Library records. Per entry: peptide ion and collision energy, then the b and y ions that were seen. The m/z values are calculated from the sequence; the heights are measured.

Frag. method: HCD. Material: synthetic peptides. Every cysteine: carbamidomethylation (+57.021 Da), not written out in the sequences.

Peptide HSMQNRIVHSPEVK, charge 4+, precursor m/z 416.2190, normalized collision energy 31
(147.113) 340 = y1
(225.098) 220 = b2
(236.642) 310 = y4 2+
(246.181) 510 = y2
(280.158) 90 = y5 2+
(348.687) 30 = y6 2+
(356.139) 30 = b3
(368.522) 240 = b9 3+
(375.224) 80 = y3
(377.674) 320 = b6 2+
(397.533) 140 = b10 3+
(429.884) 70 = b11 3+
(434.216) 510 = b7 2+
(436.246) 10 = y11 3+
(472.277) 480 = y4
(472.898) 180 = b12 3+
(479.926) 10 = y12 3+
(483.751) 1000 = b8 2+
(505.921) 50 = b13 3+
(508.937) 30 = y13 3+
(552.280) 300 = b9 2+
(559.309) 210 = y5
(589.836) 20 = y10 2+
(595.796) 180 = b10 2+
(644.322) 10 = b11 2+
(653.865) 40 = y11 2+
(696.367) 50 = y6
(708.844) 60 = b12 2+
(754.341) 30 = b6
(867.425) 30 = b7
(966.494) 160 = b8

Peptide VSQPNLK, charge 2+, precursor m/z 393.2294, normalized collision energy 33
(147.113) 170 = y1
(187.108) 90 = b2
(260.197) 140 = y2
(374.240) 100 = y3
(471.293) 1000 = y4
(599.351) 30 = y5
(686.383) 400 = y6

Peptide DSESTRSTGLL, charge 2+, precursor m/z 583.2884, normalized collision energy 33
(132.102) 1000 = y1
(203.066) 350 = b2
(245.186) 240 = y2
(302.207) 30 = y3
(332.109) 80 = b3
(382.164) 30 = b7 2+
(403.255) 10 = y4
(419.141) 30 = b4
(461.199) 50 = b9 2+
(646.388) 120 = y6
(676.290) 100 = b6
(747.436) 260 = y7
(763.322) 50 = b7
(834.468) 730 = y8
(864.369) 110 = b8
(921.391) 930 = b9
(963.511) 280 = y9
(1034.475) 500 = b10

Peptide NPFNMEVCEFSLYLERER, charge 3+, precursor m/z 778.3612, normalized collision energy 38
(175.119) 540 = y1
(212.103) 190 = b2
(230.635) 80 = y3 2+
(304.162) 170 = y2
(359.171) 470 = b3
(460.263) 170 = y3
(473.214) 70 = b4
(489.772) 60 = y7 2+
(533.288) 50 = y8 2+
(589.305) 50 = y4
(606.822) 410 = y9 2+
(671.344) 100 = y10 2+
(702.389) 60 = y5
(751.359) 620 = y11 2+
(800.893) 800 = y12 2+
(865.414) 750 = y13 2+
(930.935) 670 = y14 2+
(978.537) 50 = y7
(987.956) 1000 = y15 2+
(1061.490) 430 = y16 2+
(1065.569) 90 = y8
(1110.017) 50 = y17 2+
(1212.637) 100 = y9
(1341.680) 50 = y10
(1501.710) 70 = y11

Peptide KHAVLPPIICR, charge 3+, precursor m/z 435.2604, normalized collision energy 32
(175.119) 90 = y1
(266.161) 150 = b2
(275.179) 20 = b5 2+
(323.705) 150 = b6 2+
(329.689) 170 = y5 2+
(335.150) 80 = y2
(337.198) 30 = b3
(372.232) 50 = b7 2+
(378.215) 280 = y6 2+
(434.757) 230 = y7 2+
(436.267) 80 = b4
(448.234) 400 = y3
(549.351) 200 = b5
(561.318) 270 = y4
(646.404) 50 = b6
(658.370) 1000 = y5
(755.423) 140 = y6

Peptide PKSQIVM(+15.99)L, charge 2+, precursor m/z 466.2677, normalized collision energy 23
(132.102) 450 = y1
(226.155) 150 = b2
(279.137) 920 = y2
(327.203) 80 = b6 2+
(378.206) 350 = y3
(400.720) 560 = b7 2+
(441.246) 80 = b4
(491.290) 40 = y4
(554.330) 290 = b5
(653.398) 1000 = b6
(706.380) 90 = y6
(800.433) 350 = b7
(834.475) 70 = y7

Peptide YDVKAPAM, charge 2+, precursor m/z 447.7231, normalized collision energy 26
(150.058) 950 = y1
(221.095) 160 = y2
(279.098) 680 = b2
(318.148) 460 = y3
(337.679) 230 = b6 2+
(373.198) 90 = b7 2+
(378.166) 40 = b3
(389.185) 260 = y4
(506.261) 70 = b4
(517.280) 390 = y5
(577.298) 250 = b5
(616.349) 1000 = y6
(674.351) 120 = b6
(731.376) 660 = y7
(745.388) 710 = b7

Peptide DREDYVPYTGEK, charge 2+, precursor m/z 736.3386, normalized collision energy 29
(147.113) 250 = y1
(272.135) 30 = b2
(276.155) 80 = y2
(333.177) 300 = y3
(389.672) 20 = b6 2+
(401.178) 60 = b3
(434.225) 330 = y4
(438.198) 60 = b7 2+
(516.205) 290 = b4
(570.254) 20 = b9 2+
(597.288) 70 = y5
(678.825) 590 = y11 2+
(679.268) 220 = b5
(694.341) 810 = y6
(778.337) 1000 = b6
(793.409) 50 = y7
(875.389) 30 = b7
(956.472) 90 = y8
(1038.453) 210 = b8
(1071.499) 20 = y9
(1139.500) 100 = b9
(1196.522) 110 = b10
(1200.542) 30 = y10
(1325.564) 180 = b11

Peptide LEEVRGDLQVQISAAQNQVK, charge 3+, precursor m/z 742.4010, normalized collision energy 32
(147.113) 70 = y1
(243.134) 180 = b2
(246.181) 50 = y2
(344.193) 10 = y6 2+
(372.177) 40 = b3
(374.240) 40 = y3
(400.201) 30 = b7 2+
(423.227) 10 = y8 2+
(456.743) 60 = b8 2+
(471.245) 60 = b4
(479.769) 20 = y9 2+
(488.283) 140 = y4
(520.772) 310 = b9 2+
(570.306) 140 = b10 2+
(616.341) 150 = y5
(627.346) 50 = b5
(634.336) 100 = b11 2+
(684.367) 10 = b6
(687.378) 360 = y6
(690.878) 30 = b12 2+
(734.394) 20 = b13 2+
(758.416) 300 = y7
(799.394) 200 = b7
(845.448) 1000 = y8
(912.479) 250 = b8
(958.532) 460 = y9
(992.035) 30 = y18 2+
(1040.537) 700 = b9
(1086.590) 160 = y10
(1139.605) 330 = b10
(1185.659) 60 = y11
(1267.664) 240 = b11
(1380.748) 20 = b12

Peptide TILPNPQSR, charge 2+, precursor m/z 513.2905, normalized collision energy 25
(215.139) 670 = b2
(328.223) 170 = b3
(349.683) 390 = y6 2+
(406.225) 520 = y7 2+
(487.262) 90 = y4
(601.305) 40 = y5
(698.358) 1000 = y6
(811.442) 300 = y7

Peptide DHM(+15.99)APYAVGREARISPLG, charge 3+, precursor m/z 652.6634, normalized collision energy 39
(189.123) 40 = y2
(236.086) 10 = b4 2+
(253.093) 1000 = b2
(286.176) 160 = y3
(373.208) 40 = y4
(400.129) 130 = b3
(471.166) 40 = b4
(528.301) 30 = y10 2+
(577.836) 50 = y11 2+
(613.354) 60 = y12 2+
(694.886) 50 = y13 2+
(713.430) 100 = y7
(743.412) 510 = y14 2+
(778.931) 580 = y15 2+
(842.473) 50 = y8
(852.448) 80 = y16 2+